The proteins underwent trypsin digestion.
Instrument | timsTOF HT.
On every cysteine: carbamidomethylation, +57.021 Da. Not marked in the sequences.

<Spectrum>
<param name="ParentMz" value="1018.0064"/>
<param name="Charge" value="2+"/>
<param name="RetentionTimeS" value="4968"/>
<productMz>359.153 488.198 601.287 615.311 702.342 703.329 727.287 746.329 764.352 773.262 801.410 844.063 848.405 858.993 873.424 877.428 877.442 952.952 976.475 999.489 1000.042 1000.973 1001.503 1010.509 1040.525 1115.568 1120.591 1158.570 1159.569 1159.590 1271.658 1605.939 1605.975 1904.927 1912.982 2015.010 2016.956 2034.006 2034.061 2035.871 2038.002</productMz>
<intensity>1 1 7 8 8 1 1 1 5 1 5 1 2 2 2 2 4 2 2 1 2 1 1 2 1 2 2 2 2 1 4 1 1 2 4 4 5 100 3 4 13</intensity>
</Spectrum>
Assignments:
615.311 → y5
702.342 → y6
801.410 → y7
1158.570 → y11
1271.658 → y12
359.153 → b4
488.198 → b5
601.287 → b6
764.352 → b7
877.428 → b8
746.329 → b7-H2O
1159.569 → y11 13C
Possible sequences:
- AATDEIYINSGVVSPDEVR | 90%
Theoretical neutral mass: 2033.9906 Da; Intensity explained: 22%; Bonds covered: 8 of 18; Measured neutral mass: 2033.998 Da